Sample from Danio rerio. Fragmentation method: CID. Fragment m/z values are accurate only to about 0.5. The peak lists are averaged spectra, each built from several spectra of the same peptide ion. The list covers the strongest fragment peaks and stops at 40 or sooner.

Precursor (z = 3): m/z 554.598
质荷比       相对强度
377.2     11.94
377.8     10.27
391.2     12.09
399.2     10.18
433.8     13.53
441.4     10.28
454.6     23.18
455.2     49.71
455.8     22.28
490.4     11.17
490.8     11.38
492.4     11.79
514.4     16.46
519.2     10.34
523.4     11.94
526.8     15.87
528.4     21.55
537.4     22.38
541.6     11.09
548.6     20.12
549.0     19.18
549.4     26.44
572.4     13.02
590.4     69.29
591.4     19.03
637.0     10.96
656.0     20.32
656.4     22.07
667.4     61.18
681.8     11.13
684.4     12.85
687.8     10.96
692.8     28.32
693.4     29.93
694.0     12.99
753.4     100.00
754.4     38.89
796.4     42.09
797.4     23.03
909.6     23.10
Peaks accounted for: 377.2 y6++, 391.2 b3, 433.8 y7++, 455.2 b7++, 490.8 y8++, 519.2 b4, 549.0 p-H2O+++, 572.4 y9++ or y5-H2O, 590.4 y5, 591.4 y5 13C, 692.8 y11++, 753.4 y6, 754.4 y6 13C, 796.4 b6, 797.4 b6 13C, 909.6 b7
Sequence: NYLQYNLYDQAEK
Confidence: 99%
Modified residues: none
Matched intensity: 53%
Order not shown by the fragments: N1-Y2, D9-K13